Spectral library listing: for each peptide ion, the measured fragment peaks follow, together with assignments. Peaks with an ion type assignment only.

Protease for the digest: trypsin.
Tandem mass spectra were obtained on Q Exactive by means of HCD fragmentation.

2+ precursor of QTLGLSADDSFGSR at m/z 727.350
120.081 (16) [F immonium]  143.118 (10) [int(LG-CO)]  158.092 (6) [y1-NH3]  159.077 (8) [int(SA)]
171.113 (11) [int(LG)]  173.129 (10) [int(LS-CO)]  175.119 (16) [y1]  201.124 (11) [int(LS)]
202.119 (12) [a2]  212.103 (39) [b2-H2O]  213.087 (9) [b2-NH3]  230.114 (19) [b2]
319.172 (8) [y3]  325.188 (12) [b3-H2O]  326.169 (22) [b3-NH3]  382.208 (11) [b4-H2O]
383.194 (41) [b4-NH3]  466.239 (8) [y4]  553.272 (29) [y5]  668.301 (29) [y6]
718.349 (35) [parent-H2O^2]  783.328 (26) [y7]  854.361 (33) [y8]  941.396 (100) [y9]
1054.486 (14) [y10]  1111.498 (42) [y11]
Estimated confidence: firm, 99%

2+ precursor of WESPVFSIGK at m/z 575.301
120.081 (29) [F immonium]  129.103 (28) [y1-H2O]  130.086 (8) [y1-NH3]  147.113 (14) [y1]
157.097 (4) [int(SP-CO)]  159.092 (100) [W immonium]  169.134 (14) [int(PV-CO)]  173.128 (8) [int(SI-CO)]
185.092 (5) [int(SP)]  186.123 (11) [y2-H2O]  187.108 (4) [y2-NH3]  197.129 (13) [int(PV)]
201.124 (8) [int(SI)]  204.135 (38) [y2]  288.134 (31) [a2]  316.129 (36) [b2]
317.218 (18) [y3]  344.195 (10) [int(PVF)]  374.224 (9) [y7^2]  403.161 (11) [b3]
404.252 (28) [y4]  431.229 (17) [int(SPVF)]  551.320 (36) [y5]  566.787 (5) [parent-NH3^2]
650.387 (7) [y6]  747.441 (42) [y7]  834.472 (63) [y8]  945.499 (15) [y9-H2O]
963.515 (24) [y9]
Estimated confidence: firm, 99%

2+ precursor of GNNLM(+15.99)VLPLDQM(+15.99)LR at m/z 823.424
172.072 (17) [b2]  175.119 (6) [y1]  200.140 (5) [int(NL-CO)]  219.116 (6) [int(M(+15.99)V-CO)]
228.133 (5) [int(NL)]  247.111 (7) [int(M(+15.99)V)]  258.119 (6) [a3]  261.126 (11) [int(LM(+15.99))]
269.087 (11) [b3-NH3]  286.115 (24) [b3]  360.195 (11) [int(LM(+15.99)V)]  375.169 (10) [int(NLM(+15.99))]
382.172 (7) [b4-NH3]  399.199 (10) [b4]  499.297 (16) [y4-CH4SO]  529.206 (10) [b5-NH3]
546.237 (7) [b5]  563.293 (18) [y4]  581.305 (8) [b6-CH4SO]  628.274 (11) [b6-NH3]
645.294 (5) [b6]  678.328 (10) [y5]  694.390 (6) [b7-CH4SO]  741.355 (6) [b7-NH3]
758.386 (6) [b7]  871.447 (5) [y7-NH3]  888.460 (100) [y7]  937.549 (33) [y8-CH4SO]
1001.543 (33) [y8]  1036.620 (16) [y9-CH4SO]  1100.619 (18) [y9]  1183.656 (18) [y10-CH4SO]
Estimated confidence: firm, 99%